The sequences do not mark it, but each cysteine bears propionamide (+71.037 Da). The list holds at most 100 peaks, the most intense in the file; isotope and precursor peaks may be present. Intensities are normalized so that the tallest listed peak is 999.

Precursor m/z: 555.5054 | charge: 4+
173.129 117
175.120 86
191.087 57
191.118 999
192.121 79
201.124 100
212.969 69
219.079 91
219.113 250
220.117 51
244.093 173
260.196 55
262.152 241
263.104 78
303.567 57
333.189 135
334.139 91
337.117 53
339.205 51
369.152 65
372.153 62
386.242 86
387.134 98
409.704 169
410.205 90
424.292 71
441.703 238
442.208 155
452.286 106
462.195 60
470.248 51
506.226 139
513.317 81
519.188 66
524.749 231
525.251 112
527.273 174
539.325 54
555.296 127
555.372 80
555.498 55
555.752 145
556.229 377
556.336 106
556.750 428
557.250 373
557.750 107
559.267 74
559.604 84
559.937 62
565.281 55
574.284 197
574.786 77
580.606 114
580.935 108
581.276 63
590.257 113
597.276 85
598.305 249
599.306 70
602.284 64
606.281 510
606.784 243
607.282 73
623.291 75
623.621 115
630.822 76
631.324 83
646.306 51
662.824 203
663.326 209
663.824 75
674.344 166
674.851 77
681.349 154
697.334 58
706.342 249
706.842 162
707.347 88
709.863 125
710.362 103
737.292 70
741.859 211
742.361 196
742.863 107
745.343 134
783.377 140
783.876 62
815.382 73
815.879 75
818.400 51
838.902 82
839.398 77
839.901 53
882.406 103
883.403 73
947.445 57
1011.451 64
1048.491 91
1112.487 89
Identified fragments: 175.120 y1+ +R, 333.189 y3+ +GT, 470.248 y4+ +H, 527.273 y5+ +G, 598.305 y6+ +A, 745.343 y7+ +M(ox), 882.406 y8+ +H, 441.703 y8++, 1011.451 y9+ +E, 506.226 y9++, 1112.487 y10+ +T, 606.281 y11++ +V, 662.824 y12++ +L, 706.342 y13++ +S, 741.859 y14++ +A, 815.382 y15++ +M(ox), 219.113 b2+ +AF, 334.139 b3+ +D, 462.195 b4+ +Q, 590.257 b5+ +Q, 737.292 b6+ +M(ox), 818.400 y8-CH4SO+, 409.704 y8-CH4SO++, 947.445 y9-CH4SO+, 1048.491 y10-CH4SO+, 574.284 y11-CH4SO++, 597.276 y11-H2O++, 630.822 y12-CH4SO++, 674.344 y13-CH4SO++, 697.334 y13-H2O++, 709.863 y14-CH4SO++, 783.377 y15-CH4SO++, 191.118 a2+, 173.129 internal SL-CO, 201.124 internal SL, 219.079 internal M(ox)A, 244.093 internal DQ, 263.104 internal FD, 372.153 internal DQQ, 519.188 internal DQQM(ox), 192.121 a2+ M+1, 220.117 b2+ M+1, 410.205 y8-CH4SO++ M+1, 442.208 y8++ M+1, 574.786 y11-CH4SO++ M+1, 599.306 y6+ M+1, 606.784 y11++ M+1, 607.282 y11++ M+2, 631.324 y12-CH4SO++ M+1, 663.326 y12++ M+1, 663.824 y12++ M+2, 674.851 y13-CH4SO++ M+1, 706.842 y13++ M+1, 707.347 y13++ M+2, 710.362 y14-CH4SO++ M+1, 742.361 y14++ M+1, 742.863 y14++ M+2, 783.876 y15-CH4SO++ M+1, 815.879 y15++ M+1, 883.403 y8+ M+1
Match: AFDQQM(ox)ASLVTEHM(ox)AGHGTR (99%)
Modified residues: oxidation on M6 and oxidation on M14
Elemental formula: C91H143N29O32S2
Explained intensity: 65%
Backbone bonds with an ion: 17 of 19
Protein match: Thioredoxin reductase 2, mitochondrial (TXNRD2, Q9N2I8)
Precursor neutral mass: 2217.992 Da
Residues the ladder does not order: A1-F2, G18-T19

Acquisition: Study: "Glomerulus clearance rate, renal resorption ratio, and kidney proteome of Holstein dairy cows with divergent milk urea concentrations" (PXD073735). This sample is of Bos taurus origin. Sample conditions: strain: German Holstein; material: kidney cortex and medulla; medium: total mixed ration, 15% crude protein. The peptides come from proteins digested with trypsin. These spectra were measured on Q Exactive HF.